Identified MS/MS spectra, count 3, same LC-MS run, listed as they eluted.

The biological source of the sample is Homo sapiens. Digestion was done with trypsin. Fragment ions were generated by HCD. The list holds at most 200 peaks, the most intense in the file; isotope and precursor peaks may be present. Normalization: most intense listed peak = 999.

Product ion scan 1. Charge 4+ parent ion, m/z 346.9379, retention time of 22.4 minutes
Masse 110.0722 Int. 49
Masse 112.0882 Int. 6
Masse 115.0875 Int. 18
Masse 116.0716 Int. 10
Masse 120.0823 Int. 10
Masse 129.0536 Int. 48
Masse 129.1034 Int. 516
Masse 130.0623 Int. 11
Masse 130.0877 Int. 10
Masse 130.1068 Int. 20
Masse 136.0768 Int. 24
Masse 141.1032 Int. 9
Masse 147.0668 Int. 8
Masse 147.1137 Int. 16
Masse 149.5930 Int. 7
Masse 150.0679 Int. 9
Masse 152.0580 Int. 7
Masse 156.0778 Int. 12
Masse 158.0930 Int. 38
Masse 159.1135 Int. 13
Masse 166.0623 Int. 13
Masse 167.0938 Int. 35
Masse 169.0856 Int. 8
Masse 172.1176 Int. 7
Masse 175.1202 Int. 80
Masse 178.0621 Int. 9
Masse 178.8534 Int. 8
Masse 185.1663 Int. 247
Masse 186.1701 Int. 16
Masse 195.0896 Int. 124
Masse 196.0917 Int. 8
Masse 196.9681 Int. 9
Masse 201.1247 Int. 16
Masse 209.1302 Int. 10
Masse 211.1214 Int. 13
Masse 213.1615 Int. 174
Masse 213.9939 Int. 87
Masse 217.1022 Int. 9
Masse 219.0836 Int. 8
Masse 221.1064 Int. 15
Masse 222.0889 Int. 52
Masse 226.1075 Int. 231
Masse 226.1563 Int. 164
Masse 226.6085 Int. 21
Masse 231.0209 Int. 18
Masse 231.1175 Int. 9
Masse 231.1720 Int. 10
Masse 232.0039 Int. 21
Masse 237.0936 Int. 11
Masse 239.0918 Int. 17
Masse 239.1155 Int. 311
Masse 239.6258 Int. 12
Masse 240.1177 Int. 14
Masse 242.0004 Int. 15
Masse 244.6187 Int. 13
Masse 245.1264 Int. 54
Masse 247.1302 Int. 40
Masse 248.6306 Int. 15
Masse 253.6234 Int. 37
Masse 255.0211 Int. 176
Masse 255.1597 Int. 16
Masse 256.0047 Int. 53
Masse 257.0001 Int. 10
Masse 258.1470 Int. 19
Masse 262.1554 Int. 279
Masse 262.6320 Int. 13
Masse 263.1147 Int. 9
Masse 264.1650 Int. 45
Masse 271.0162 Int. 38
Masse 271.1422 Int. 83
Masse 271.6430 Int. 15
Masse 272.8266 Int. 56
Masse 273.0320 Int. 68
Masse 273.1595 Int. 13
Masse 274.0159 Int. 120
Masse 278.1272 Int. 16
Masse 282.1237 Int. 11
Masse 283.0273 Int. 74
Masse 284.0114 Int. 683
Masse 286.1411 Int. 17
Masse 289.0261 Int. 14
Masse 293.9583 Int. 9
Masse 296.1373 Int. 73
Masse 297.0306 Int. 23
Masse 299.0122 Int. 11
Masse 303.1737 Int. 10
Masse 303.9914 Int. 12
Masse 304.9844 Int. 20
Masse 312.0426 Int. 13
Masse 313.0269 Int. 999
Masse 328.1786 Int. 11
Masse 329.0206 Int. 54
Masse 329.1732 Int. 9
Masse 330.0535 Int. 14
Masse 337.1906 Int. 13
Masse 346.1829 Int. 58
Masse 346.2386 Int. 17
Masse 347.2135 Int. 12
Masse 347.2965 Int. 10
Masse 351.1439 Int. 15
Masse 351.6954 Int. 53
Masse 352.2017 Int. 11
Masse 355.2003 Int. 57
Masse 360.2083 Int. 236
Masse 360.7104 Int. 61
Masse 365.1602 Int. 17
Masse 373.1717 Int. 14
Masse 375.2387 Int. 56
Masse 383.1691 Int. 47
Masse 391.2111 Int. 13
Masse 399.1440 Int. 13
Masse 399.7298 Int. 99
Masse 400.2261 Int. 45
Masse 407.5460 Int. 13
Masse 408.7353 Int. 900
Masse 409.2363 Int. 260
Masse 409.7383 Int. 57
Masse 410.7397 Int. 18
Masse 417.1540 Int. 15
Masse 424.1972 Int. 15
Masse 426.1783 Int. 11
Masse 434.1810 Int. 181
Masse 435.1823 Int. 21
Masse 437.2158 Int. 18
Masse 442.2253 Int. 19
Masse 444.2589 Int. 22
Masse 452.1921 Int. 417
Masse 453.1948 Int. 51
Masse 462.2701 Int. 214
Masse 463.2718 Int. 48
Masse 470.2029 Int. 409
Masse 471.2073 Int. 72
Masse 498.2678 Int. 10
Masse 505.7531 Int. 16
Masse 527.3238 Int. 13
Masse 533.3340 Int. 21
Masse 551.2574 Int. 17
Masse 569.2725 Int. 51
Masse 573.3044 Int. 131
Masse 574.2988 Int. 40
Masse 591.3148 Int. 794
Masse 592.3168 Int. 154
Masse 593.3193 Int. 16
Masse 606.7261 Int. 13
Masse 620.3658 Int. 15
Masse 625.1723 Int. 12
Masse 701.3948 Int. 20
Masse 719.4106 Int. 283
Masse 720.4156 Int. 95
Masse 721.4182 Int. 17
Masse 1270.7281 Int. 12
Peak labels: 175.1202 (y1), 262.1554 (y2), 375.2387 (y3), 462.2701 (y4), 591.3148 (y5), 719.4106 (y6), 360.2083 (y6^2+), 408.7353 (y7^2+), 272.8266 (y7^3+), 239.1155 (b2), 296.1373 (b3), 383.1691 (b4), 470.2029 (b5), 569.2725 (b6), 505.7531 (b10^2+), 158.0930 (y1-NH3), 245.1264 (y2-NH3), 444.2589 (y4-H2O), 573.3044 (y5-H2O), 701.3948 (y6-H2O), 351.6954 (y6-NH3^2+), 399.7298 (y7-H2O^2+), 400.2261 (y7-NH3^2+), 221.1064 (b2-H2O), 278.1272 (b3-H2O), 365.1602 (b4-H2O), 452.1921 (b5-H2O), 551.2574 (b6-H2O), 211.1214 (a2), 167.0938 (int. HG-CO), 195.0896 (int. HG), 201.1247 (int. SL), 226.1563 (int. PK), 258.1470 (int. KE), 282.1237 (int. HGS), 337.1906 (int. PKE-H2O), 355.2003 (int. PKE), 110.0722 (imm. H), 112.0882 (imm. R-NH3), 196.0917 (int. HG iso1), 240.1177 (b2 iso1), 273.1595 (y7^3+ iso1), 360.7104 (y6^2+ iso1), 409.2363 (y7^2+ iso1), 409.7383 (y7^2+ iso2), 453.1948 (b5-H2O iso1), 463.2718 (y4 iso1), 471.2073 (b5 iso1), 592.3168 (y5 iso1), 593.3193 (y5 iso2), 720.4156 (y6 iso1), 721.4182 (y6 iso2)
Suggested sequence: THGSSVPKESLSR, very high, 99%
Calculated mass: 1383.7106 Da; Mass error: +8.5 ppm; Share of listed intensity explained: 55%; Measured neutral mass: 1383.722 Da

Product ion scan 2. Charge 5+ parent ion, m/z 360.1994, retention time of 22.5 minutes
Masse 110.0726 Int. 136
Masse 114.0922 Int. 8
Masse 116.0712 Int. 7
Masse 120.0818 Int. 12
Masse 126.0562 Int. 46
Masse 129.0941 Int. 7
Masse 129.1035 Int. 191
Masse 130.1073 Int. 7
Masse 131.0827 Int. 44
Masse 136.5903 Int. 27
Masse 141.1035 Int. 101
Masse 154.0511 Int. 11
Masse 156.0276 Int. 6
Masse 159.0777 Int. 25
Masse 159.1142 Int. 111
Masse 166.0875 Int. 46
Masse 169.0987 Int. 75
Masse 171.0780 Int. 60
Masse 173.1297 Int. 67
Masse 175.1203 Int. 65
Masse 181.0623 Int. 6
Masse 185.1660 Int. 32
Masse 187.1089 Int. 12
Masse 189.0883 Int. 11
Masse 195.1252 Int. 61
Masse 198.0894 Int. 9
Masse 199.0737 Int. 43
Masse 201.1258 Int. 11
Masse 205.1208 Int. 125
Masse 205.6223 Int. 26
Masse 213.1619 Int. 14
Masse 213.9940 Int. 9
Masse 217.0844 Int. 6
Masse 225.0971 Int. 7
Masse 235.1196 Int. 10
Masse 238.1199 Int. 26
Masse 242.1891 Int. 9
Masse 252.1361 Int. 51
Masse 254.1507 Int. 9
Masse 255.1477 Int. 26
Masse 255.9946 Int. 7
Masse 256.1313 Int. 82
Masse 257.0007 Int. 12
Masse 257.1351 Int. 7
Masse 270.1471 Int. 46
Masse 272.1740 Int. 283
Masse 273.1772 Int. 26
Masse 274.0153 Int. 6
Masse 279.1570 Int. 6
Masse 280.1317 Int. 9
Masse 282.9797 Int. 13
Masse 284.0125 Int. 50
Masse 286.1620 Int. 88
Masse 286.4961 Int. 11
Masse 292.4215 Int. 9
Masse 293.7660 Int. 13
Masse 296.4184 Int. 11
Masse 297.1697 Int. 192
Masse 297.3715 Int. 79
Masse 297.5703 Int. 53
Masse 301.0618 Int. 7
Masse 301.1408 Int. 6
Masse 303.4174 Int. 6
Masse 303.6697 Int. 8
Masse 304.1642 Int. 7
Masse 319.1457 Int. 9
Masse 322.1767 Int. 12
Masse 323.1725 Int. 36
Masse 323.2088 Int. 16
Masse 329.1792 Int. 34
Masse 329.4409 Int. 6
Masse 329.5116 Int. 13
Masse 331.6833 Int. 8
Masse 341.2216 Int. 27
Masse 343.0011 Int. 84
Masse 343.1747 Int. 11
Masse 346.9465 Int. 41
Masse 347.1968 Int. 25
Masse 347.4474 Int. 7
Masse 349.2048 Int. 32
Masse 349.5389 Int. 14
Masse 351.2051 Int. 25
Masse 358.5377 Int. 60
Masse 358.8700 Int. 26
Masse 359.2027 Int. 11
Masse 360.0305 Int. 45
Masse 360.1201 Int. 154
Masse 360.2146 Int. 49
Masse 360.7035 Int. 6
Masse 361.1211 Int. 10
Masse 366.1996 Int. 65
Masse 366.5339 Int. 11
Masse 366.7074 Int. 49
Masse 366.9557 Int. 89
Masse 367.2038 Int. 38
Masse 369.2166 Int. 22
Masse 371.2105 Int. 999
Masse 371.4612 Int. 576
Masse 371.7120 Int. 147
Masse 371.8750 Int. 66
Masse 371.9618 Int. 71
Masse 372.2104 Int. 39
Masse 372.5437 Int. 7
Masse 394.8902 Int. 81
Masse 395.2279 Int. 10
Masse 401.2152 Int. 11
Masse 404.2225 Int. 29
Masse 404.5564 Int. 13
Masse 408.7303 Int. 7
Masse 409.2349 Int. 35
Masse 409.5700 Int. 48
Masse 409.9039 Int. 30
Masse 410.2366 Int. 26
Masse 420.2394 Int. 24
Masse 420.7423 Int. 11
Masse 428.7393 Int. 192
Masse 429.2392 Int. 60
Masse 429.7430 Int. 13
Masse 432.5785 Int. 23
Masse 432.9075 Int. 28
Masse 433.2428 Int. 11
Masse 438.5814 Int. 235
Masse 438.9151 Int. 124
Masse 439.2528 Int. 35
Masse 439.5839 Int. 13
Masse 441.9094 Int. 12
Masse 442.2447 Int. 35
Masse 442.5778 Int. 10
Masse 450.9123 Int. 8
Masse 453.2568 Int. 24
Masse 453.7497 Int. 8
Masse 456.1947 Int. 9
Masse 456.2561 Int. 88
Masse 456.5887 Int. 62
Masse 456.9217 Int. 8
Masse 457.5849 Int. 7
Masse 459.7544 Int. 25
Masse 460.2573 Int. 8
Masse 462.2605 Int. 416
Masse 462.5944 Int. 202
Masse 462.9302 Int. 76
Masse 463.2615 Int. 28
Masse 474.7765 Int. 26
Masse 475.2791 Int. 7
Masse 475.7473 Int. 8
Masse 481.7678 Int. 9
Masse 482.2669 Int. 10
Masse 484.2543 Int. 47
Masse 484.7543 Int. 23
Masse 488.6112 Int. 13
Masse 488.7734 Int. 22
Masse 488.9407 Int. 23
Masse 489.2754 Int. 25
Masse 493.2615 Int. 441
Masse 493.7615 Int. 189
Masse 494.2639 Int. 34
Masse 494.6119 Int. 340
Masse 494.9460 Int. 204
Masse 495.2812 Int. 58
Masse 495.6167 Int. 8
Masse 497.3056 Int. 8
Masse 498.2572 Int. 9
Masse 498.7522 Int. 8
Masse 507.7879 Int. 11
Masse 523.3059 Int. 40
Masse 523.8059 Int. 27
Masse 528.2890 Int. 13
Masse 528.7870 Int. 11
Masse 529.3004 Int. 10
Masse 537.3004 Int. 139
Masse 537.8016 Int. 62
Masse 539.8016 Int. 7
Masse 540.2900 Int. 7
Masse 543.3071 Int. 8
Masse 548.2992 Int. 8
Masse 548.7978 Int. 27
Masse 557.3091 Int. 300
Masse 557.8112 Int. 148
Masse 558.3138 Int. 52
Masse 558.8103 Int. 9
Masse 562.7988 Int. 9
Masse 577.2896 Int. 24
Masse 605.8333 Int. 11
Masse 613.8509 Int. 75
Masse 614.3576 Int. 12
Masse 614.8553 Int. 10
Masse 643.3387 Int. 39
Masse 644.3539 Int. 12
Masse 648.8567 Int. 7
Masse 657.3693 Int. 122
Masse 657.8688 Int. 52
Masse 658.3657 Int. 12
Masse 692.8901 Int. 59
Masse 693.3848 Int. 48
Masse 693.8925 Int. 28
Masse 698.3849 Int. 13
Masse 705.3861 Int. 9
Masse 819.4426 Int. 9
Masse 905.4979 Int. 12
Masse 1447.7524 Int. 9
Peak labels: 175.1203 (y1), 272.1740 (y2), 136.5903 (y2^2+), 409.2349 (y3), 205.1208 (y3^2+), 322.1767 (y5^2+), 428.7393 (y7^2+), 286.1620 (y7^3+), 493.2615 (y8^2+), 329.1792 (y8^3+), 557.3091 (y9^2+), 371.8750 (y9^3+), 613.8509 (y10^2+), 409.5700 (y10^3+), 657.3693 (y11^2+), 438.5814 (y11^3+), 692.8901 (y12^2+), 462.2605 (y12^3+), 494.6119 (y13^3+), 297.1697 (y13^5+), 217.0844 (b2), 255.1477 (y2-NH3), 484.2543 (y8-H2O^2+), 548.2992 (y9-H2O^2+), 548.7978 (y9-NH3^2+), 648.8567 (y11-NH3^2+), 199.0737 (b2-H2O), 189.0883 (a2), 131.0827 (int. AS-CO), 141.1035 (int. PA-CO), 159.0777 (int. AS), 159.1142 (int. SV-CO), 169.0987 (int. PA), 173.1297 (int. SL-CO), 187.1089 (int. SV), 201.1258 (int. SL), 235.1196 (int. PH), 238.1199 (int. PAS-H2O), 242.1891 (int. LK), 256.1313 (int. PAS), 343.1747 (int. EGR), 369.2166 (int. PASL), 110.0726 (imm. H), 205.6223 (y3^2+ iso1), 257.1351 (int. PAS iso1), 273.1772 (y2 iso1), 286.4961 (y7^3+ iso1), 297.3715 (y13^5+ iso1), 297.5703 (y13^5+ iso2), 329.5116 (y8^3+ iso1), 372.2104 (y9^3+ iso1), 372.5437 (y9^3+ iso2), 409.9039 (y10^3+ iso1), 410.2366 (y10^3+ iso2), 429.2392 (y7^2+ iso1), 429.7430 (y7^2+ iso2), 438.9151 (y11^3+ iso1), 439.2528 (y11^3+ iso2), 439.5839 (y11^3+ iso3), 462.5944 (y12^3+ iso1), 462.9302 (y12^3+ iso2), 463.2615 (y12^3+ iso3), 484.7543 (y8-H2O^2+ iso1), 493.7615 (y8^2+ iso1), 494.2639 (y8^2+ iso2), 494.9460 (y13^3+ iso1), 495.2812 (y13^3+ iso2), 495.6167 (y13^3+ iso3), 557.8112 (y9^2+ iso1), 558.3138 (y9^2+ iso2), 558.8103 (y9^2+ iso3), 614.3576 (y10^2+ iso1), 614.8553 (y10^2+ iso2), 657.8688 (y11^2+ iso1), 658.3657 (y11^2+ iso2)
Suggested sequence: ESVPASLKEGRPHHPR, very high, 99%
Calculated mass: 1795.9442 Da; Mass error: +9.1 ppm; Share of listed intensity explained: 54%; Measured neutral mass: 1795.961 Da

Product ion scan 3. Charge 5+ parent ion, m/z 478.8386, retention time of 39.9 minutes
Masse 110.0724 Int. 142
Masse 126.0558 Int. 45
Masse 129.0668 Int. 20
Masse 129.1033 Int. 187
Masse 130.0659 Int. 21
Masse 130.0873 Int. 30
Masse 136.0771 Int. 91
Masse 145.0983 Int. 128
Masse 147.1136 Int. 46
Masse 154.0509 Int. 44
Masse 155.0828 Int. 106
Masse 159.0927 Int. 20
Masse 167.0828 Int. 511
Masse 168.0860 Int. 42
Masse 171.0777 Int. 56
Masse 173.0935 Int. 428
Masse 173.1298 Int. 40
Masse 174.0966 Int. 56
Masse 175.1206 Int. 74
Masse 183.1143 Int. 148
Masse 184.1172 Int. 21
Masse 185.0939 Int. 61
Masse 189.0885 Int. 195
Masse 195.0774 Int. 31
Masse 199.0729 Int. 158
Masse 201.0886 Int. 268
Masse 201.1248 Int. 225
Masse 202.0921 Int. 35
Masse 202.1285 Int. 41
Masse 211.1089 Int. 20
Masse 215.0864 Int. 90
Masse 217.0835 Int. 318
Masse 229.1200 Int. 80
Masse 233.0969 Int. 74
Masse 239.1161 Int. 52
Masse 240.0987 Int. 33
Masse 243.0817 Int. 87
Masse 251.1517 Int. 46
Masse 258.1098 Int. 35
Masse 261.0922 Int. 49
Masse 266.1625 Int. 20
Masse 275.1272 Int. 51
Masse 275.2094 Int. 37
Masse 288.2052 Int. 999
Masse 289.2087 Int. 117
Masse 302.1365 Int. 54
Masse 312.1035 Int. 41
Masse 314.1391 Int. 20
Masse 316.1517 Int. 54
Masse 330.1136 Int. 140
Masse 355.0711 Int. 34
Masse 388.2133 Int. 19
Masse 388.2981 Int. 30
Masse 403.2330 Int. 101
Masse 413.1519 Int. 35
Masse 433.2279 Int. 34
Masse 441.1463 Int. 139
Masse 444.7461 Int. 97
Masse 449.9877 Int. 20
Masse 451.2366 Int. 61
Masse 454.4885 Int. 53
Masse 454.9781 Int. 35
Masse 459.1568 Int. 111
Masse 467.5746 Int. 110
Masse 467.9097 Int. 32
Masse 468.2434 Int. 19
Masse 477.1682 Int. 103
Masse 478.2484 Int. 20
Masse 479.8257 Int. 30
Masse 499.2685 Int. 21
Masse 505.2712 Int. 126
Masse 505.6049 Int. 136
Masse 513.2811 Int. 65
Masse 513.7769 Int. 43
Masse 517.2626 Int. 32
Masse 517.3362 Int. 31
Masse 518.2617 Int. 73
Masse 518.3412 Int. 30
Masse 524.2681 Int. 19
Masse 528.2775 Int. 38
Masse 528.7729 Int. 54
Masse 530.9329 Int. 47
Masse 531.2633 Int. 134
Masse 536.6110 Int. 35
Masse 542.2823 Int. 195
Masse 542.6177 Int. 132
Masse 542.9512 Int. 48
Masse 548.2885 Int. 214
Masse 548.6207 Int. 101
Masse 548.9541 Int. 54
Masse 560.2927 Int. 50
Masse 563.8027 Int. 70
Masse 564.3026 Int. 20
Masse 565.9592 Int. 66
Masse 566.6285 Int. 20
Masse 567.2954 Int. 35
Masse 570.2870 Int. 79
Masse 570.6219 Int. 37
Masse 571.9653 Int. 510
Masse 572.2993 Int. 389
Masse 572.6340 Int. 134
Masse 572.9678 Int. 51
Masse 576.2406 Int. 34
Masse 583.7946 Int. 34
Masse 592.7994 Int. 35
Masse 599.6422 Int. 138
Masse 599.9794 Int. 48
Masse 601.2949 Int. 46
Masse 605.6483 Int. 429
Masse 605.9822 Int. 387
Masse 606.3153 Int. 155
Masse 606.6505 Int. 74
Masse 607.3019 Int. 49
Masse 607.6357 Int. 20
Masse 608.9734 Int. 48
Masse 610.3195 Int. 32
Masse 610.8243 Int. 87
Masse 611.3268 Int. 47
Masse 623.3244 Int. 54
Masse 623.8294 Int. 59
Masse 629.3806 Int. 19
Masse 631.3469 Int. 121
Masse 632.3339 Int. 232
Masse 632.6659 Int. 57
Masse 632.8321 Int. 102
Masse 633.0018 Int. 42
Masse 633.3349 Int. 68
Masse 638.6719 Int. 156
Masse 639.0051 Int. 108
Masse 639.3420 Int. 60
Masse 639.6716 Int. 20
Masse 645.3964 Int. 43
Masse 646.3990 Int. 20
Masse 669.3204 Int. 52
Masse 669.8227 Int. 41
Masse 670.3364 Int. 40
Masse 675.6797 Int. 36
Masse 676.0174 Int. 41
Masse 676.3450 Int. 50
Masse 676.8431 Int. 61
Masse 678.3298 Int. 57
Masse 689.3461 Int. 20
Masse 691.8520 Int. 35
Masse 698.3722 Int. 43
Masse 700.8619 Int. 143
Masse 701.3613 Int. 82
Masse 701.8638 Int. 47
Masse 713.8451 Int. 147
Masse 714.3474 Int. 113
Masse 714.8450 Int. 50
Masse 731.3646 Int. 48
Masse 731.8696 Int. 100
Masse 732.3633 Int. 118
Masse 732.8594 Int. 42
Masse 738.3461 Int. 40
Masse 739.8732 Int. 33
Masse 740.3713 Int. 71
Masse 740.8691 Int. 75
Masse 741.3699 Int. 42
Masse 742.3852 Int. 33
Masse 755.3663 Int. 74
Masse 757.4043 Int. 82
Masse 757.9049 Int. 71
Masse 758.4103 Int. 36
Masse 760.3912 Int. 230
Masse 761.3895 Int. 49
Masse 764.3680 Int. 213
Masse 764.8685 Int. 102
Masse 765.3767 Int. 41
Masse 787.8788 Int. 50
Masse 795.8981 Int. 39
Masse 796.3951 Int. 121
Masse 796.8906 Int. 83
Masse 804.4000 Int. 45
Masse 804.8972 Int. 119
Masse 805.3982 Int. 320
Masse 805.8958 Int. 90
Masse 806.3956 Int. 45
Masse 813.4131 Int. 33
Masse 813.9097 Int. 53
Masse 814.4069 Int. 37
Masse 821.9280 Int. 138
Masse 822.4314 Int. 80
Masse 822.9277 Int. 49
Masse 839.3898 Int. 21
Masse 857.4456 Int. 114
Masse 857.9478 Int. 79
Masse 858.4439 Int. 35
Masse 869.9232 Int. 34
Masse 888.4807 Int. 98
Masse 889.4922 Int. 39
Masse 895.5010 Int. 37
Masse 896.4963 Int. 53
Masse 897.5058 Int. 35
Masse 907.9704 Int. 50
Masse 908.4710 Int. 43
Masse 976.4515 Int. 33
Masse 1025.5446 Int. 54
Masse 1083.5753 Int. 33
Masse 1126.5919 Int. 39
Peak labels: 175.1206 (y1), 288.2052 (y2), 403.2330 (y3), 518.2617 (y4), 631.3469 (y5), 760.3912 (y6), 888.4807 (y7), 444.7461 (y7^2+), 1025.5446 (y8), 513.2811 (y8^2+), 1126.5919 (y9), 563.8027 (y9^2+), 632.3339 (y10^2+), 700.8619 (y11^2+), 467.5746 (y11^3+), 757.4043 (y12^2+), 505.2712 (y12^3+), 821.9280 (y13^2+), 548.2885 (y13^3+), 857.4456 (y14^2+), 571.9653 (y14^3+), 907.9704 (y15^2+), 605.6483 (y15^3+), 638.6719 (y16^3+), 261.0922 (b2), 477.1682 (b4), 576.2406 (b5), 742.3852 (y6-H2O), 623.3244 (y10-H2O^2+), 691.8520 (y11-H2O^2+), 813.4131 (y13-NH3^2+), 243.0817 (b2-H2O), 330.1136 (b3-H2O), 459.1568 (b4-H2O), 233.0969 (a2), 145.0983 (int. TA-CO), 155.0828 (int. TA-H2O), 173.0935 (int. TA), 173.1298 (int. VT-CO), 183.1143 (int. VT-H2O), 189.0885 (int. SE-CO), 199.0729 (int. SE-H2O), 201.1248 (int. VT), 211.1089 (int. EV-H2O), 217.0835 (int. SE), 229.1200 (int. EV), 239.1161 (int. HT), 251.1517 (int. LH), 266.1625 (int. HK), 275.1272 (int. HH), 302.1365 (int. TAE), 316.1517 (int. SEV), 388.2133 (int. LHH), 451.2366 (int. AELH), 110.0724 (imm. H), 174.0966 (int. TA iso1), 184.1172 (int. VT-H2O iso1), 202.1285 (int. VT iso1), 289.2087 (y2 iso1), 467.9097 (y11^3+ iso1), 468.2434 (y11^3+ iso2), 505.6049 (y12^3+ iso1), 548.6207 (y13^3+ iso1), 548.9541 (y13^3+ iso2), 564.3026 (y9^2+ iso1), 572.2993 (y14^3+ iso1), 572.6340 (y14^3+ iso2), 572.9678 (y14^3+ iso3), 605.9822 (y15^3+ iso1), 606.3153 (y15^3+ iso2), 606.6505 (y15^3+ iso3), 623.8294 (y10-H2O^2+ iso1), 632.8321 (y10^2+ iso1), 633.3349 (y10^2+ iso2), 639.0051 (y16^3+ iso1), 639.3420 (y16^3+ iso2), 639.6716 (y16^3+ iso3), 701.3613 (y11^2+ iso1), 701.8638 (y11^2+ iso2), 757.9049 (y12^2+ iso1), 758.4103 (y12^2+ iso2), 761.3895 (y6 iso1), 813.9097 (y13-NH3^2+ iso1), 814.4069 (y13-NH3^2+ iso2), 822.4314 (y13^2+ iso1), 822.9277 (y13^2+ iso2), 857.9478 (y14^2+ iso1), 858.4439 (y14^2+ iso2), 908.4710 (y15^2+ iso1)
Suggested sequence: EMSEVTAELHHTHKELDDLR, very high, 99%
Calculated mass: 2389.1332 Da; Mass error: +9.8 ppm; Share of listed intensity explained: 59%; Measured neutral mass: 2389.157 Da
Likely co-fragmented peptide: AEVEQMHWSYQELKK, 4+, precursor 477.24. Ions: 147.1136 (y1), 201.0886 (b2), 275.2094 (y2), 388.2981 (y3), 517.3362 (y4), 645.3964 (y5), 895.5010 (y7)